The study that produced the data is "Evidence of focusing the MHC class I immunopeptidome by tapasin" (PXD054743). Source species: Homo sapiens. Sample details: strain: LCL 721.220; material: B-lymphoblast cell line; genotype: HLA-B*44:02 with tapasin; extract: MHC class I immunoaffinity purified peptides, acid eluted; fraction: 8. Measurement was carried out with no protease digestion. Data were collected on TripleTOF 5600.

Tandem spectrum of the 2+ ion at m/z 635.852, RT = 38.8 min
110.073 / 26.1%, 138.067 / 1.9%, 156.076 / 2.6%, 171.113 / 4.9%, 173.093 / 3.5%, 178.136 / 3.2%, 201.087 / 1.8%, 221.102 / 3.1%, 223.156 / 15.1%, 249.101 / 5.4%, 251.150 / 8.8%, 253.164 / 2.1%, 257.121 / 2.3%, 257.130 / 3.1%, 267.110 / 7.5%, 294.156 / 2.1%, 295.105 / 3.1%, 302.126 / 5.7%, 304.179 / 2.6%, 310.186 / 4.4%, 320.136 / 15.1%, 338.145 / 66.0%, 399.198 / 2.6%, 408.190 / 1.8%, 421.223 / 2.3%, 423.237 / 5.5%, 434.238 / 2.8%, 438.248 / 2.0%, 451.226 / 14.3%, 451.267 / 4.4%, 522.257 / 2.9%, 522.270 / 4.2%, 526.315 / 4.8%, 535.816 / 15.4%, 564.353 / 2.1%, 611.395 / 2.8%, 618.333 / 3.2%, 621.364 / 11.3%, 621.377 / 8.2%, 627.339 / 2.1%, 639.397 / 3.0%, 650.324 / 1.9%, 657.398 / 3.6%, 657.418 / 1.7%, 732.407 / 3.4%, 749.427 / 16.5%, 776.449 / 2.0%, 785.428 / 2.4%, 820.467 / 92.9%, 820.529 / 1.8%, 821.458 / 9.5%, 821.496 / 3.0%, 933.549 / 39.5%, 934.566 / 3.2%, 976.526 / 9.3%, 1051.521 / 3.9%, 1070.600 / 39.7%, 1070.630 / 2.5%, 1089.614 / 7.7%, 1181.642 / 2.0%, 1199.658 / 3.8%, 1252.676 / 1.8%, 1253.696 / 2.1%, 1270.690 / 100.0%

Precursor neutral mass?
1269.689 Da, where the mass equals 2 times (m/z − 1.00728).

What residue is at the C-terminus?
Y, that is, tyrosine.

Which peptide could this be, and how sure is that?
AEHIAQGLRLY
Confidence in the match: confident, 99%

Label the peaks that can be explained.
110.073,imm. H
171.113,internal GL
173.093,a2
201.087,b2
223.156,internal HI-CO
251.150,internal HI
267.110,internal EH
320.136,b3-H2O
338.145,b3
423.237,a4
434.238,y3-NH3
451.226,b4
451.267,y3
522.270,b5
535.816,y9++
564.353,y4
621.377,y5
627.339,parent-NH3++
650.324,b6
732.407,y6-NH3
749.427,y6
820.467,y7
933.549,y8
976.526,b9
1070.600,y9
1089.614,b10
1181.642,y10-H2O
1199.658,y10
1270.690,parent

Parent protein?
Tyrosine-protein kinase BTK (BTK, Q06187), residues 607 to 617.